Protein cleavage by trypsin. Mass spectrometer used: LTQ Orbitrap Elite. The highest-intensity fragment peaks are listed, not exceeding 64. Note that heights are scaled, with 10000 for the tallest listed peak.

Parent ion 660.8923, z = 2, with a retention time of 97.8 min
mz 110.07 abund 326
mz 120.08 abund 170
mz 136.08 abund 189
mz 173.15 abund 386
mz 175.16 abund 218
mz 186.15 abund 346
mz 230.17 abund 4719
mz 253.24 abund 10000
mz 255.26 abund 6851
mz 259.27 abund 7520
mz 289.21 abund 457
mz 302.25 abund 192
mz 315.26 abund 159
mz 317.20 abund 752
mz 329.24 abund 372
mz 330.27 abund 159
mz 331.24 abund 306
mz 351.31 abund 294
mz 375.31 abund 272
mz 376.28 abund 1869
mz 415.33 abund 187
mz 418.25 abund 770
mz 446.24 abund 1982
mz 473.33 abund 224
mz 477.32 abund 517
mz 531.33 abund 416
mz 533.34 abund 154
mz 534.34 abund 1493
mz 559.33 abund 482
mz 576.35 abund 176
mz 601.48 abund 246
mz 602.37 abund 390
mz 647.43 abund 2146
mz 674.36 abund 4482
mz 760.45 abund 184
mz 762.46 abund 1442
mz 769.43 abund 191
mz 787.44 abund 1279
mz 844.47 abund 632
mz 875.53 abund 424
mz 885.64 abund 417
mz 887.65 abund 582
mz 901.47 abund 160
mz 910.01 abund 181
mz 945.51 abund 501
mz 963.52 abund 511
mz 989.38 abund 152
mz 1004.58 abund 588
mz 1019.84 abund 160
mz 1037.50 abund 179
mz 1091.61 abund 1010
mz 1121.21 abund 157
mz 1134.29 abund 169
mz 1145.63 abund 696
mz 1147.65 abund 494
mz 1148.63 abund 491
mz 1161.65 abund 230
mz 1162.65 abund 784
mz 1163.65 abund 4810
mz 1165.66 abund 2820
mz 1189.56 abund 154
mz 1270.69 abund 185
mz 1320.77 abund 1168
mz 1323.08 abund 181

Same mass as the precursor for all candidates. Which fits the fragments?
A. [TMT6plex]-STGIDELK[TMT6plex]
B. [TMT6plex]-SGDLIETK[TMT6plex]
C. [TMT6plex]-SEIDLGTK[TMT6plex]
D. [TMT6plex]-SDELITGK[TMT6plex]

C, which is [TMT6plex]-SEIDLGTK[TMT6plex].

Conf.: 0.99
Annotation: 230.17 intact tag, 289.21 a1, 317.20 b1, 376.28 y1, 418.25 a2, 446.24 b2, 477.32 y2, 531.33 a3, 534.34 y3, 559.33 b3, 647.43 y4, 674.36 b4, 762.46 y5, 769.43 b5-H2O, 787.44 b5, 844.47 b6, 875.53 y6, 945.51 b7, 1004.58 y7, 1320.77 precursor